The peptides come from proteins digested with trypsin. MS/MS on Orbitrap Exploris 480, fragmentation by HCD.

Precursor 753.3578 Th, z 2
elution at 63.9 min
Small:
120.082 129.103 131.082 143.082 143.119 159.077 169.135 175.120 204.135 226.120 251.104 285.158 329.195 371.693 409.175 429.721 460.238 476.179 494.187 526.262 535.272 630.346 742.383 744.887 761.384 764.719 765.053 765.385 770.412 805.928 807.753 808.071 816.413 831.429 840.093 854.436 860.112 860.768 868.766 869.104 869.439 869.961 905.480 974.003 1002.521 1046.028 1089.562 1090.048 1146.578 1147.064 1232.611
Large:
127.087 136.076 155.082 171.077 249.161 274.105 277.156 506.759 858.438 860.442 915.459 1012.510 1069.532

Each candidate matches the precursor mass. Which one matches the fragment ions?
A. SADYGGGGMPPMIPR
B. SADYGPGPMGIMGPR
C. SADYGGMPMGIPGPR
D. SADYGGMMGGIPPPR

Answer: B
Matches (b and y ions) = 9 for A, 15 for B, 10 for C and 9 for D.

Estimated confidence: high, 90%
Peak annotations: 127.087 internal GP-CO; 131.082 a2; 136.076 imm. Y; 155.082 internal GP; 159.077 b2; 175.120 y1; 274.105 b3; 329.195 y3; 429.721 y8^2+; 460.238 y4; 476.179 b5-H2O; 494.187 b5; 506.759 y10^2+; 535.272 y11^2+; 630.346 y6; 761.384 y7; 858.438 y8; 915.459 y9; 1012.510 y10; 1069.532 y11